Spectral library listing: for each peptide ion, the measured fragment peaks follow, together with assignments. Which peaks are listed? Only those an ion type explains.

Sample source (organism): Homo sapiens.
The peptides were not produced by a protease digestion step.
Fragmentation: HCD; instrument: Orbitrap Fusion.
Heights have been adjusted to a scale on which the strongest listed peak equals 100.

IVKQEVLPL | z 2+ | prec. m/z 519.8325
84.044	5	immonium E-18
84.081	39	immonium K-17
86.096	59	immonium L/I
132.102	6	y1
185.165	35	a2
213.160	22	b2
226.155	4	b4-18^2
229.155	100	y2
469.314	5	b4
485.272	11	internal VKQE
580.346	10	b5-18
598.357	18	b5
679.415	5	b6-18
697.425	9	b6
793.482	3	b7-17
810.508	75	b7
826.503	26	y7
Certainty: strong

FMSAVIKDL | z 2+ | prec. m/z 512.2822
84.081	44	immonium K-17
86.096	50	immonium L/I
104.053	9	immonium M
120.081	100	immonium F
132.102	10	y1
159.076	10	internal SA
242.187	13	internal IK
247.129	7	y2
251.122	73	a2
258.145	26	internal SAV
279.117	32	b2
357.214	6	y3-18
366.148	7	b3
371.229	7	internal SAVI
375.224	31	y3
488.309	19	y4
503.277	35	p-18^2
587.378	13	y5
658.415	11	y6
745.446	81	y7
876.487	8	y8
892.460	9	b8
Certainty: very strong

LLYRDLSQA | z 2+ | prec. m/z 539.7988
84.044	27	immonium Q-17
86.096	100	immonium L/I
90.055	8	y1
101.071	25	immonium Q
136.076	23	immonium Y
199.181	36	a2
200.103	9	y2-18
201.087	16	y2-17
218.114	10	y2
227.175	18	b2
486.269	18	b8-18^2
495.274	21	b8^2
531.287	19	p-17^2
661.367	19	b5
746.456	9	a6
774.451	21	b6
835.395	18	y7-17
843.472	15	b7-18
852.420	47	y7
861.481	34	b7
Certainty: very strong

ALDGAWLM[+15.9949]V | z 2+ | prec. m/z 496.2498
86.096	100	immonium L/I
104.053	9	immonium M
118.086	27	y1
157.133	81	a2
159.091	40	immonium W
173.056	7	internal DG
185.128	39	b2
201.123	30	y2-64
244.093	12	internal DGA
261.127	10	internal LM[+15.9949]
265.122	41	y2
300.156	7	b3
378.206	24	y3
428.215	15	b5
430.173	8	internal DGAW
447.206	5	internal WLM[+15.9949]
464.250	6	p-64^2
564.285	18	y4
586.299	5	a6
614.293	20	b6
727.378	24	b7
743.372	11	y7-64
807.370	25	y7
874.413	29	b8
Certainty: very strong